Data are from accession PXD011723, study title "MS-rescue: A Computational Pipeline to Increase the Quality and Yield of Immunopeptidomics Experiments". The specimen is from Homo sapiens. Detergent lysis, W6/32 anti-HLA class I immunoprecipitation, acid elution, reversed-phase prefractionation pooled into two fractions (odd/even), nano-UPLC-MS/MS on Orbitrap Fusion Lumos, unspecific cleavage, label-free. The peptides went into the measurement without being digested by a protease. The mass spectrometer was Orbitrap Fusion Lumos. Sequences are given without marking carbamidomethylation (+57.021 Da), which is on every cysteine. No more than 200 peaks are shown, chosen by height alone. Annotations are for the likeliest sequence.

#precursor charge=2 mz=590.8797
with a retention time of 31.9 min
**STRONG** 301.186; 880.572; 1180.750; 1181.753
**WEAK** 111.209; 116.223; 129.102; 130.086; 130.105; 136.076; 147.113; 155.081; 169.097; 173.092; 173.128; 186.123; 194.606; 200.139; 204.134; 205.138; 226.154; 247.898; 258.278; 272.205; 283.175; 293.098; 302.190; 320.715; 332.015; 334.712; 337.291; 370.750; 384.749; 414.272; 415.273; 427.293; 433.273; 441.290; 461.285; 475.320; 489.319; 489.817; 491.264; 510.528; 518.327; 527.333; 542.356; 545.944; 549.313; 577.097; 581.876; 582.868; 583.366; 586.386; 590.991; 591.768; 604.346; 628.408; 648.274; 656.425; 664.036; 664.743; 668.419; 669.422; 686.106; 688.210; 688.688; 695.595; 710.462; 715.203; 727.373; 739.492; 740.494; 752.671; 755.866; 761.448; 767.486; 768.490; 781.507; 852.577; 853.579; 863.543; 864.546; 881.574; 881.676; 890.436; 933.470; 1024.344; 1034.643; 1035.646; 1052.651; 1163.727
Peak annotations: y6 at 767.486; y7 +L at 880.572; y9 +TA at 1052.651; b3 +KTA at 301.186; b4 +L at 414.272; y7-NH3 at 863.543; y9-H2O at 1034.643; b3-H2O at 283.175; precursor-H2O²⁺ at 581.876; precursor at 1180.750; b3 isotope at 302.190; b4 isotope at 415.273; y6 isotope at 768.490; y7 isotope at 881.574; y9-H2O isotope at 1035.646; precursor isotope at 1181.753
Leading candidate: KTALKTILHR
Certainty: 90%
Mods: none | Molecular formula: C53H97N17O13 | Precursor error: -0.3 ppm | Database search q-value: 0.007 | Order taken from the database: T2-A3, K5-R10